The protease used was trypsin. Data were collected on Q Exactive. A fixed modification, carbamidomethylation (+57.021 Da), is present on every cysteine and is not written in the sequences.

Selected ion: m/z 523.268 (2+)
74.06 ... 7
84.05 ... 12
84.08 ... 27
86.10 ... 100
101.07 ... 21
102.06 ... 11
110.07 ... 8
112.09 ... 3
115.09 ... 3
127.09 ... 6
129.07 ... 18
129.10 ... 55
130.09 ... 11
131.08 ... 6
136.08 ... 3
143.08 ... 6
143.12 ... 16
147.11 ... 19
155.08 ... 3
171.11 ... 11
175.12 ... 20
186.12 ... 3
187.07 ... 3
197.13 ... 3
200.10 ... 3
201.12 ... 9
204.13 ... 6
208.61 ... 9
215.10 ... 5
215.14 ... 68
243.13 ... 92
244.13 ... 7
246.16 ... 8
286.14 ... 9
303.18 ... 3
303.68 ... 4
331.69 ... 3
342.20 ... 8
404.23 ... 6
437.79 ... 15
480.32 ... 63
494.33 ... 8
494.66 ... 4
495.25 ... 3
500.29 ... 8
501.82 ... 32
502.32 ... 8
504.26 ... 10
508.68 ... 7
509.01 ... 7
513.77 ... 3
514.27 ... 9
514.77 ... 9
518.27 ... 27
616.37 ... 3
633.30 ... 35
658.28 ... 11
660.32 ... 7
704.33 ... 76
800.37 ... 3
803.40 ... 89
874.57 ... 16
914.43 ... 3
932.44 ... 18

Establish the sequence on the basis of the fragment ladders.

Precursor m/z 523.268, charge 2+, neutral mass 1044.521 Da.

Reading from the C-terminal end, the y series starts at water plus a proton (19.018):
y1 175.12: +156.10 = R
y2 246.16: +71.04 = A
y3 303.18: +57.02 = G
y4 404.23: +101.05 = T
y5 518.27: +114.04 = N
y6 633.30: +115.03 = D
y7 704.33: +71.03 = A
y8 803.40: +99.07 = V
y9 932.44: +129.04 = E
MH+ - last y ion: 113.09 = L/I

With a proton (1.007) as the starting point, the b ladder from the N-terminus reads:
b2 243.13: +242.12 = a mass that would fit E + L/I, or K + N
b3 342.20: +99.07 = V
b ion 800.37: +458.17 = an unassigned stretch
Delta (MH+ - H2O - last b): 227.15 = a mass that would fit A + R, or K + V

The matched peptide reads LEVADNTGAR and has a calculated mass of 1044.520 Da. Telling L from I takes more than these masses.

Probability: 0.99
Identified fragments:
* 74.06 = Imm-T
* 84.05 = Imm-E-H2O
* 86.10 = Imm-L/I
* 101.07 = internal GA-CO
* 102.06 = Imm-E
* 112.09 = Imm-R-NH3
* 129.07 = internal GA
* 143.12 = internal VA-CO
* 171.11 = internal VA
* 175.12 = y1
* 187.07 = internal AD
* 215.14 = a2
* 243.13 = b2
* 246.16 = y2
* 286.14 = internal VAD
* 303.18 = y3
* 342.20 = b3
* 404.23 = y4
* 518.27 = y5
* 633.30 = y6
* 704.33 = y7
* 800.37 = b8
* 803.40 = y8
* 914.43 = y9-H2O
* 932.44 = y9